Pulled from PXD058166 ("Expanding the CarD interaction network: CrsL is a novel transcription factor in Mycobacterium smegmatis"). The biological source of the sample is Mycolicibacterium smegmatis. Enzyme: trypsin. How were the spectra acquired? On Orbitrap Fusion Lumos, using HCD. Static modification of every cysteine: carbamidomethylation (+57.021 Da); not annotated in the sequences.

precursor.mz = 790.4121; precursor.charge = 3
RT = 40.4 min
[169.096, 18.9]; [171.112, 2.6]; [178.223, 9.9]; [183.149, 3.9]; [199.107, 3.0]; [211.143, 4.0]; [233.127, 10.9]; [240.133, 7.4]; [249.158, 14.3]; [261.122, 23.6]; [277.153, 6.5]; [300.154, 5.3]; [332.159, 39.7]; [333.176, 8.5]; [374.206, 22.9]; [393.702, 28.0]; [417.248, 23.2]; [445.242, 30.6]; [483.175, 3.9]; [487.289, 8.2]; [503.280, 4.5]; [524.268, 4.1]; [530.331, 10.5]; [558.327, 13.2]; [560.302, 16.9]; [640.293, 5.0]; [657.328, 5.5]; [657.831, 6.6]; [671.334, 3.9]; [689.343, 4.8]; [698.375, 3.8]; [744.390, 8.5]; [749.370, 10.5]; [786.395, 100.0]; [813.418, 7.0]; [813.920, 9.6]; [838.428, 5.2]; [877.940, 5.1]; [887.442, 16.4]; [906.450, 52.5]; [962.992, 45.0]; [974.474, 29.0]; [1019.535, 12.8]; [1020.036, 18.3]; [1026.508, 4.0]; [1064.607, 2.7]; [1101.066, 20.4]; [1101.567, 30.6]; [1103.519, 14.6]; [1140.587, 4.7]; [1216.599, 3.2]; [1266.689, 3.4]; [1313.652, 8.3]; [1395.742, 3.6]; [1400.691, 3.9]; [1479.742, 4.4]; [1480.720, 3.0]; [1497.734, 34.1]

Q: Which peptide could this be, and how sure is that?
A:
1) APYILGEKPSPLESTPEGGLGEK, 0.99

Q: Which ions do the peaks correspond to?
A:
y8	786.395
y18(2+)	906.450
y19(2+)	962.992
b3	332.159
y15	1497.734
y21(2+) M+1	1101.567
b4	445.242
y10	974.474
y8(2+)	393.702
int PY	261.122
a4	417.248
int PYI	374.206
y21(2+)	1101.066
b2	169.096
y20(2+) M+1	1020.036
y6	560.302
y9	887.442
y11	1103.519
int YI-CO	249.158
b5	558.327
y20(2+)	1019.535
int PY-CO	233.127
y15(2+)	749.370
a5	530.331
y16(2+) M+1	813.920
y3	333.176
b7	744.390
y13	1313.652
int PYIL	487.289
y16(2+)	813.418
y13(2+) M+1	657.831
int YI	277.153
y13(2+)	657.328
int LGE	300.154
y17(2+)	877.940
y7	689.343
y22-H2O(2+)	1140.587
y5	503.280
int PSPLE	524.268
int PL	211.143
y7-H2O	671.334
y14	1400.691
int PL-CO	183.149
b13(2+)	698.375
b13	1395.742
y12	1216.599
int TP	199.107
y15-NH3	1480.720
int LG	171.112

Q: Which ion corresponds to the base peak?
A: That's y8 at m/z 786.395, in other words the last 8 residues (PEGGLGEK), charge 1+.

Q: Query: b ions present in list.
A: b2, b3, b4, b5, b7 and b13.

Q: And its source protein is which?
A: Iron-sulfur-binding reductase (MSMEI_0673, I7FE09), residues 337 to 359.